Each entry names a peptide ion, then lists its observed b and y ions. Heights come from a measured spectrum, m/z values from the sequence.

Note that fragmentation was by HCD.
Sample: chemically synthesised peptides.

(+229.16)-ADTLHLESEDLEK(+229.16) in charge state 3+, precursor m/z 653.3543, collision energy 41
-----
301.207 = 40 "b1"
376.276 = 260 "y1"
384.216 = 300 "b5(2+)"
416.234 = 290 "b2"
440.758 = 30 "b6(2+)"
505.318 = 170 "y2"
517.282 = 589 "b3"
548.795 = 10 "b8(2+)"
618.402 = 180 "y3"
630.366 = 999 "b4"
670.830 = 20 "b10(2+)"
733.429 = 90 "y4"
767.425 = 100 "b5"
862.472 = 40 "y5"
949.504 = 90 "y6"
1078.547 = 50 "y7"
1191.631 = 20 "y8"
-----

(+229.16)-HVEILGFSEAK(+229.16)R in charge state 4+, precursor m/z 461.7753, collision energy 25
-----
175.119 = 10 "y1"
184.118 = 10 "b1(2+)"
233.652 = 30 "b2(2+)"
298.174 = 330 "b3(2+)"
302.211 = 20 "y3(2+)"
354.716 = 220 "b4(2+)"
367.229 = 180 "b1"
379.559 = 50 "y8(3+)"
410.248 = 50 "y5(2+)"
411.258 = 30 "b5(2+)"
439.768 = 20 "b6(2+)"
466.298 = 70 "b2"
483.782 = 110 "y6(2+)"
512.293 = 999 "y7(2+)"
513.303 = 120 "b7(2+)"
568.835 = 659 "y8(2+)"
595.340 = 310 "b3"
625.377 = 340 "y9(2+)"
689.898 = 110 "y10(2+)"
708.424 = 180 "b4"
-----

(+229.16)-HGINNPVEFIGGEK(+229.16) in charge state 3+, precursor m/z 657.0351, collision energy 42
-----
212.629 = 20 "b2(2+)"
269.171 = 20 "b3(2+)"
326.192 = 200 "b4(2+)"
367.229 = 140 "b1"
376.276 = 290 "y1"
383.214 = 999 "b5(2+)"
424.251 = 160 "b2"
431.740 = 380 "b6(2+)"
481.274 = 30 "b7(2+)"
505.318 = 70 "y2"
537.335 = 170 "b3"
545.796 = 10 "b8(2+)"
562.340 = 170 "y3"
619.361 = 619 "y4"
651.378 = 180 "b4"
732.445 = 100 "y5"
765.421 = 539 "b5"
862.473 = 20 "b6"
879.514 = 50 "y6"
961.542 = 10 "b7"
1008.556 = 40 "y7"
1090.584 = 20 "b8"
-----

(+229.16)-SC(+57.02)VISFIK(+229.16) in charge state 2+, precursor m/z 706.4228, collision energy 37
-----
317.202 = 360 "b1"
376.276 = 999 "y1"
477.233 = 789 "b2"
489.360 = 420 "y2"
576.301 = 929 "b3"
636.428 = 350 "y3"
689.385 = 699 "b4"
723.460 = 729 "y4"
776.417 = 609 "b5"
836.544 = 390 "y5"
923.486 = 370 "b6"
935.613 = 110 "y6"
1036.570 = 270 "b7"
1095.643 = 140 "y7"
-----

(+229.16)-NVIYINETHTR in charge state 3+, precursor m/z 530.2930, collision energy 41
-----
175.119 = 420 "y1"
207.116 = 50 "y3(2+)"
276.167 = 100 "y2"
344.213 = 450 "b1"
413.226 = 110 "y3"
443.282 = 999 "b2"
514.273 = 190 "y4"
556.366 = 749 "b3"
643.316 = 90 "y5"
719.429 = 330 "b4"
757.359 = 270 "y6"
832.513 = 20 "b5"
870.443 = 80 "y7"
1033.506 = 30 "y8"
-----

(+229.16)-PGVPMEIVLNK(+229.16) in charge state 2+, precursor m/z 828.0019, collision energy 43
-----
376.276 = 310 "y1"
384.244 = 999 "b2"
483.313 = 619 "b3"
490.319 = 250 "y2"
580.366 = 20 "b4"
603.403 = 210 "y3"
702.471 = 110 "y4"
711.406 = 70 "b5"
815.555 = 50 "y5"
840.449 = 190 "b6"
944.598 = 20 "y6"
953.533 = 70 "b7"
1052.601 = 70 "b8"
1172.691 = 90 "y8"
-----

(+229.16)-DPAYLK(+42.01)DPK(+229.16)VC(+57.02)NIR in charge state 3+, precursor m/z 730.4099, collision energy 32
-----
175.119 = 40 "y1"
345.197 = 190 "b1"
513.287 = 30 "b3"
558.331 = 999 "y7(2+)"
562.277 = 20 "y4"
615.845 = 10 "y8(2+)"
661.345 = 10 "y5"
676.350 = 60 "b4"
757.440 = 10 "y10(2+)"
764.942 = 10 "b9(2+)"
789.434 = 30 "b5"
923.016 = 70 "y13(2+)"
951.513 = 10 "b12(2+)"
959.540 = 30 "b6"
1008.055 = 10 "b13(2+)"
1074.567 = 150 "b7"
1115.656 = 30 "y7"
-----

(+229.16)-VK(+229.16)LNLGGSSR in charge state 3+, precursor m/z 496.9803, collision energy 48
-----
175.119 = 999 "y1"
262.151 = 140 "y2"
329.239 = 470 "b1"
343.752 = 370 "b2(2+)"
349.183 = 50 "y3"
400.294 = 210 "b3(2+)"
406.204 = 120 "y4"
457.315 = 859 "b4(2+)"
463.226 = 380 "y5"
513.857 = 120 "b5(2+)"
542.368 = 290 "b6(2+)"
570.879 = 150 "b7(2+)"
576.310 = 240 "y6"
580.851 = 80 "y9(2+)"
686.497 = 40 "b2"
690.353 = 190 "y7"
803.437 = 160 "y8"
-----

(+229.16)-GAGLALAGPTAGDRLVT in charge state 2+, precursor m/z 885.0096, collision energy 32
-----
358.229 = 400 "b2"
415.250 = 200 "b3"
488.319 = 799 "y4"
528.334 = 599 "b4"
599.371 = 799 "b5"
712.456 = 599 "b6"
719.404 = 599 "b14(2+)"
775.946 = 400 "b15(2+)"
783.493 = 799 "b7"
825.480 = 999 "b16(2+)"
840.514 = 400 "b8"
986.527 = 400 "y10"
1057.564 = 400 "y11"
1241.685 = 200 "y13"
-----

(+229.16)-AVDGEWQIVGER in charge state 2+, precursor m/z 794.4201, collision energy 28
-----
175.119 = 230 "y1"
301.207 = 220 "b1"
361.183 = 60 "y3"
400.276 = 160 "b2"
460.251 = 60 "y4"
508.762 = 30 "y8(2+)"
515.303 = 999 "b3"
572.324 = 40 "b4"
701.367 = 300 "b5"
887.473 = 190 "y7"
1015.505 = 170 "b7"
1016.516 = 50 "y8"
1073.537 = 739 "y9"
1128.589 = 130 "b8"
1188.564 = 140 "y10"
1227.657 = 100 "b9"
1287.633 = 140 "y11"
1413.721 = 90 "b11"
-----

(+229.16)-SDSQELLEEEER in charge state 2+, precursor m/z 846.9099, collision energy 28
-----
175.119 = 749 "y1"
304.162 = 999 "y2"
432.229 = 999 "b2"
433.204 = 250 "y3"
562.247 = 500 "y4"
776.362 = 500 "b5"
889.446 = 500 "b6"
917.457 = 250 "y7"
1002.531 = 250 "b7"
1131.573 = 250 "b8"
1261.591 = 500 "y10"
-----

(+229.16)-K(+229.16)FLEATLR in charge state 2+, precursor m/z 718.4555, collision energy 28
-----
175.119 = 999 "y1"
288.203 = 130 "y2"
389.251 = 70 "y3"
460.288 = 719 "y4"
488.815 = 400 "b4(2+)"
524.334 = 310 "b5(2+)"
574.858 = 460 "b6(2+)"
587.428 = 310 "b1"
589.330 = 90 "y5"
631.400 = 220 "b7(2+)"
702.414 = 60 "y6"
734.497 = 140 "b2"
847.581 = 180 "b3"
849.483 = 250 "y7"
976.623 = 539 "b4"
1047.660 = 220 "b5"
1148.708 = 260 "b6"
1261.792 = 460 "b7"
-----

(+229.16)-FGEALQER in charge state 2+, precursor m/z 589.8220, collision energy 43
-----
175.119 = 999 "y1"
304.162 = 110 "y2"
377.239 = 180 "b1"
432.220 = 90 "y3"
434.260 = 130 "b2"
545.304 = 70 "y4"
563.303 = 839 "b3"
616.341 = 260 "y5"
634.340 = 809 "b4"
745.384 = 20 "y6"
747.424 = 210 "b5"
802.405 = 140 "y7"
875.482 = 60 "b6"
-----

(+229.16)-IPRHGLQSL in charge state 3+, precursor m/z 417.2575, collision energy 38
-----
110.071 = 130 "imm. H"
132.102 = 440 "y1"
219.134 = 240 "y2"
298.708 = 120 "b3(2+)"
343.254 = 270 "b1"
367.237 = 160 "b4(2+)"
395.748 = 999 "b5(2+)"
452.290 = 689 "b6(2+)"
516.319 = 490 "b7(2+)"
559.835 = 40 "b8(2+)"
596.408 = 60 "b3"
790.489 = 20 "b5"
903.573 = 30 "b6"
-----